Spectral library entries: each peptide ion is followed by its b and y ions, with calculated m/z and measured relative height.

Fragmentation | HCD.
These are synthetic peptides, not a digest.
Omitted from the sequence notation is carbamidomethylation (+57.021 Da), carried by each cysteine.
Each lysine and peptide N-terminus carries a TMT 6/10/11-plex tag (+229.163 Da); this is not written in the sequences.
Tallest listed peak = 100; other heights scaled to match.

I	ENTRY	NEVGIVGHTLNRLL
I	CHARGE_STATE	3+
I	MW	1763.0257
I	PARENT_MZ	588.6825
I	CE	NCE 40
# M/Z,RelativeIntensity [%],annotation
132.1019,6,y_1
344.2131,6,b_1
433.7640,7,y_7^2
473.2557,41,b_2
515.3300,16,y_4
572.3242,21,b_3
628.4141,23,y_5
629.3456,100,b_4
729.4617,51,y_6
742.4297,50,b_5
841.4981,16,b_6
866.5207,10,y_7
898.5195,17,b_7
923.5421,35,y_8
1022.6105,14,y_9
1192.7161,5,y_11
END

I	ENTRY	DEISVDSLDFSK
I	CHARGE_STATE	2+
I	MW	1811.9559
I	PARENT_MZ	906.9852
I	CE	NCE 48
# M/Z,RelativeIntensity [%],annotation
345.1971,93,b_1
376.2757,20,y_1
463.3078,14,y_2
474.2397,100,b_2
587.3238,26,b_3
610.3762,16,y_3
674.3558,24,b_4
725.4031,4,y_4
773.4243,4,b_5
888.4512,15,b_6
925.5192,2,y_6
975.4832,3,b_7
1203.5942,2,b_9
END

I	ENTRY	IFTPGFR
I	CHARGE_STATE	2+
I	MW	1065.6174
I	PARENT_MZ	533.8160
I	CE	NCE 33
# M/Z,RelativeIntensity [%],annotation
175.1190,100,y_1
322.1874,3,y_2
343.2543,64,b_1
379.2088,2,y_3
476.2616,24,y_4
490.3227,30,b_2
577.3093,10,y_5
591.3704,62,b_3
724.3777,38,y_6
745.4446,31,b_5
892.5130,14,b_6
END

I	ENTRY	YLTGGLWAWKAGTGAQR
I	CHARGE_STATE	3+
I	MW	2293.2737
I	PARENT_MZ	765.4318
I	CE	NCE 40
# M/Z,RelativeIntensity [%],annotation
175.1190,100,y_1
303.1775,8,y_2
374.2146,5,y_3
393.2336,78,b_1
431.2361,10,y_4
506.3176,41,b_2
509.3038,9,y_8^2
532.2838,7,y_5
589.3052,29,y_6
602.3434,17,y_9^2
607.3653,25,b_3
637.8620,11,y_10^2
660.3423,43,y_7
664.3867,13,b_4
721.4082,73,b_5
730.9016,14,y_11^2
787.4437,4,y_12^2
817.9766,14,b_10^2
834.4922,66,b_6
853.4952,7,b_11^2
894.9890,13,y_15^2
932.5297,5,b_13^2
951.5310,12,y_16^2
1017.6003,26,y_8
1020.5716,23,b_7
1060.5883,15,b_16^2
1091.6086,26,b_8
1203.6796,24,y_9
1274.7167,23,y_10
1277.6880,6,b_9
1460.7960,12,y_11
END